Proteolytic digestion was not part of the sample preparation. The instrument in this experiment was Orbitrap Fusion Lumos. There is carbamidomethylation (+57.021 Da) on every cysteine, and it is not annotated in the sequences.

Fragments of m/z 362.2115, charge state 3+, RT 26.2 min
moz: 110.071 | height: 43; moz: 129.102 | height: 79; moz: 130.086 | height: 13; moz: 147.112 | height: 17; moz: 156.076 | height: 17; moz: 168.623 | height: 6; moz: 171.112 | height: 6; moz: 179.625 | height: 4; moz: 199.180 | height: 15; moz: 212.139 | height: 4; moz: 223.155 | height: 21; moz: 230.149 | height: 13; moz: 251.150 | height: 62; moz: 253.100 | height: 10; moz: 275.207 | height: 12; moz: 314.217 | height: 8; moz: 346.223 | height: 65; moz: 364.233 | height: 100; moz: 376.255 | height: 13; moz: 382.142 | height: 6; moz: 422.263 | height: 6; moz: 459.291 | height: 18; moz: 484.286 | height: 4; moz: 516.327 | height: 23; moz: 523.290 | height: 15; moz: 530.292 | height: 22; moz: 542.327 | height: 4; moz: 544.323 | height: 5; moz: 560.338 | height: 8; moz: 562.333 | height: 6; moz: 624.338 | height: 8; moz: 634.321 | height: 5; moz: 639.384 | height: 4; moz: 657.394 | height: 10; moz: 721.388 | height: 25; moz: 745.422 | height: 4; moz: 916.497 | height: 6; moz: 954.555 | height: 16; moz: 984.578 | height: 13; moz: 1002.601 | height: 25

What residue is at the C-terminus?
It is lysine (K).

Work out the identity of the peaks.
y1 +K at 147.11, y2 +K at 275.21, y3 +T at 376.26, y4 +M[+15.9949] at 523.29, y5 +T at 624.34, y6 +P at 721.39, b2 +HL at 251.15, b3 +I at 364.23, b5 +PT at 562.33, y1-H2O at 129.10, y1-NH3 at 130.09, y3-H2O(2+) at 179.63, y4-CH4SO at 459.29, y5-CH4SO at 560.34, y6-CH4SO at 657.39, b3-H2O at 346.22, b5-H2O at 544.32, a2 at 223.16, int. TK-H2O at 212.14, int. TK at 230.15, imm(H) at 110.07

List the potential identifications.
* HLIPTM[+15.9949]TKK, secure, 99%